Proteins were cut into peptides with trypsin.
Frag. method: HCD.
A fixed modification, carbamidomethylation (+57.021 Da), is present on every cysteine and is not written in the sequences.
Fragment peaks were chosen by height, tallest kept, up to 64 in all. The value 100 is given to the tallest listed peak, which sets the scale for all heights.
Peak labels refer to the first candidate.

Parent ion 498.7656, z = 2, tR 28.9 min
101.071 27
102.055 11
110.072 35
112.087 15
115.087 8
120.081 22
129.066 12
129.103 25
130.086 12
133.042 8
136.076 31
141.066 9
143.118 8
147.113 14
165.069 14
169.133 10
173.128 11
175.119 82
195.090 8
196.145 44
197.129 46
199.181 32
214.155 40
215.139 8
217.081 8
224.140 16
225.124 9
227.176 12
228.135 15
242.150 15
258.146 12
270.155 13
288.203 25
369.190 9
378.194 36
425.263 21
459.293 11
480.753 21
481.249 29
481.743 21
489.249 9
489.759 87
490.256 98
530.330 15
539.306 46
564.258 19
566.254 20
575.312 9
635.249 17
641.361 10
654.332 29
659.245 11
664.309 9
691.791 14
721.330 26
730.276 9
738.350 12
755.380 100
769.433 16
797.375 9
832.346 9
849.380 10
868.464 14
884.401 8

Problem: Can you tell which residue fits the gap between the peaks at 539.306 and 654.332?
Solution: A difference of 115.026 is observed; it matches aspartate (D), residue mass 115.027.

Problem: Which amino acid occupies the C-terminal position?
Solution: It is arginine (R).

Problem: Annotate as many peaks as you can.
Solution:
mz,ion
101.07,a(1)
110.07,immonium H
112.09,immonium R-NH3
175.12,y(1)
197.13,internal LT-H2O
214.16,a(2)
215.14,internal LT
217.08,internal TD
224.14,b(2)-H2O
225.12,b(2)-NH3
242.15,b(2)
270.16,y(4)²⁺
288.20,y(2)
369.19,y(6)-H2O²⁺
378.19,y(6)²⁺
425.26,y(3)
489.76,precursor-H2O²⁺
490.26,precursor-NH3²⁺
539.31,y(4)
654.33,y(5)
738.35,y(6)-NH3
755.38,y(6)
868.46,y(7)

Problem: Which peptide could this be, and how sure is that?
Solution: QLTDNHIR, probability 0.99

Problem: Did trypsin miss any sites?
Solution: None present.

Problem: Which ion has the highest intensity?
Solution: m/z: 755.380 | Ion: y(6) | Description: the last 6 residues (TDNHIR), charge 1+

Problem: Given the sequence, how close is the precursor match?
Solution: A theoretical m/z of 498.7647 puts the error at +1.8 ppm.

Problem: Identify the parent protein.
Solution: Unconventional myosin-VIIa (MYO7A, Q13402), residues 1820 to 1827.